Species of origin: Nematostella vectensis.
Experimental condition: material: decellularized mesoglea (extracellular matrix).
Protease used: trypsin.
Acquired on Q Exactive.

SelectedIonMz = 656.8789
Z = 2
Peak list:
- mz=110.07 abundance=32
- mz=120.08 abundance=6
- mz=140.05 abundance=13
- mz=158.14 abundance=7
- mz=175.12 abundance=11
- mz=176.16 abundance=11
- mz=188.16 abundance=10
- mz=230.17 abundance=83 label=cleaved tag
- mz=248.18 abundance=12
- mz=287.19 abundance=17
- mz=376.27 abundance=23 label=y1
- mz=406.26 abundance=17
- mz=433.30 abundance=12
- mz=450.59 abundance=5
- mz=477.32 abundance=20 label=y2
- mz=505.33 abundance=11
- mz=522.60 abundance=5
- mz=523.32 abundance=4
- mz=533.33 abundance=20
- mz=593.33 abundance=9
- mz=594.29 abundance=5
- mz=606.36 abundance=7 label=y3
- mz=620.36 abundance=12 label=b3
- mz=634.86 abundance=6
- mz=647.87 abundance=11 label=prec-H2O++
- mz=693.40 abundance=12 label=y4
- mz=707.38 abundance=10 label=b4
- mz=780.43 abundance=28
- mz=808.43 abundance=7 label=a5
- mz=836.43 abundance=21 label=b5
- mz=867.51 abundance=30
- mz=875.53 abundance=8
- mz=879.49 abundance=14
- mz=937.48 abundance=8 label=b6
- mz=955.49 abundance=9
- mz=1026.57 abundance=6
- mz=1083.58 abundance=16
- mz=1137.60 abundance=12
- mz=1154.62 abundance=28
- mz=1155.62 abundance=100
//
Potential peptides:
- [+229.1629]-LYNSETK[+229.1629]: 0.90
Modifications: a TMT 6/10/11-plex tag on the N-terminus and a TMT 6/10/11-plex tag on K7 | Mass error: -0.6 ppm | Source protein: Tudor domain-containing protein (NEMVEDRAFT_v1g245679, A7SJJ0) | Location: 2590-2596 | Taxon: Nematostella vectensis | Precursor neutral mass: 1311.743 Da | Residues the ladder does not order: L1-N3